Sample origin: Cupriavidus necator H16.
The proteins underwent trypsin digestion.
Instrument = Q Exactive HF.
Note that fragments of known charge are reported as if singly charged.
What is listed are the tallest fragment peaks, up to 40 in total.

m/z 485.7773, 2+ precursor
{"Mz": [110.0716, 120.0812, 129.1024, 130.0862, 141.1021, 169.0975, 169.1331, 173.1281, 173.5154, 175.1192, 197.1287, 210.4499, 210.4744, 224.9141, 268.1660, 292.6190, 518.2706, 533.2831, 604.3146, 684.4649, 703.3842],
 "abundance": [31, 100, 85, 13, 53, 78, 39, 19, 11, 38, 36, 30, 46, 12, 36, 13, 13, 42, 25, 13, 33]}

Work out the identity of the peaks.
m/z 175.12: y1
m/z 533.28: y5
m/z 604.31: y6
m/z 703.38: y7
m/z 169.10: b2
m/z 268.17: b3
m/z 141.10: a2
m/z 169.13: PV-CO internal
m/z 197.13: PV internal
m/z 120.08: F immonium

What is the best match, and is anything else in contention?
APVVAPFGGR
Confidence: almost certain, 99%

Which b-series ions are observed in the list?
b2 and b3.

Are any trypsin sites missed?
The peptide contains none.

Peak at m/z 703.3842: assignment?
Ion y7 is the peak at m/z 703.3842: the last 7 residues (VAPFGGR), charge 1+.

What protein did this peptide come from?
L-lactate dehydrogenase (ldh, Q07251), residues 144 to 153.